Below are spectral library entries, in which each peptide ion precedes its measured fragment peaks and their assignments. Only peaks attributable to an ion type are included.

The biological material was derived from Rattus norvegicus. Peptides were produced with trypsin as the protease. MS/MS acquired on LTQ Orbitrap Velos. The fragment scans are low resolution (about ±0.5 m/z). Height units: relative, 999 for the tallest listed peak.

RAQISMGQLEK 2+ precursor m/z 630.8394
(258.2 | 284) y2-H2O
(389.3 | 268) y3
(517.3 | 175) y4
(687.4 | 401) b6
(705.4 | 160) y6
(744.4 | 223) b7
(792.5 | 249) y7
(872.5 | 843) b8
(873.5 | 558) b8 isotope
(985.7 | 842) b9
(986.6 | 339) b9 isotope
(1104.6 | 291) y10
(1114.6 | 999) b10
(1115.6 | 496) b10 isotope
Conf.: secure, 99%